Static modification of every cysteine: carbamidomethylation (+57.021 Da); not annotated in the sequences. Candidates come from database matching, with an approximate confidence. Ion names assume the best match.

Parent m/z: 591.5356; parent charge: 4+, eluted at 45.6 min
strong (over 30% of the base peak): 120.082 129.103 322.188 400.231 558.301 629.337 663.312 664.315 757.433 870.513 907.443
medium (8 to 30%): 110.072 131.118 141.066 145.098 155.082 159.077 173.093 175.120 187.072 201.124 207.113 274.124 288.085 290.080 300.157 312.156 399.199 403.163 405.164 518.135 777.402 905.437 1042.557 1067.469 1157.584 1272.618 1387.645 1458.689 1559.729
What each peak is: 175.12 y1+ | 400.23 y4+ | 558.30 y6+ | 629.34 y7+ | 757.43 y8+ | 870.51 y9+ | 1042.56 y11+ | 1157.58 y12+ | 1272.62 y13+ | 1387.65 y14+ | 1458.69 y15+ | 1559.73 y16+ | 187.07 b2+ | 300.16 b3+ | 905.44 b9+ | 159.08 a2+ | 145.10 int AT-CO | 155.08 int AT-H2O | 173.09 int AT | 288.09 int DDG | 120.08 imm(F)
Putative peptide: ADIAQSFATADDDGDIKAGTPAGR
Match confidence: 99%
Precursor mass error: +4.1 ppm | Intensity explained: 59% | Bonds covered: 14 of 23 | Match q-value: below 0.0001 | Source protein: Cytoplasmic filament protein A (cfpA, Q9RR47) | Position in protein: 601-624 | Residues the ladder does not order: A1-D2, A4-A8, G14-D15, G19-T20, P21-G23

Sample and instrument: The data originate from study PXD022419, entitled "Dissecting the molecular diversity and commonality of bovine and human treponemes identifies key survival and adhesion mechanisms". Sample conditions: material: cell pellet. The proteins had been digested by trypsin. These spectra were measured on Q Exactive.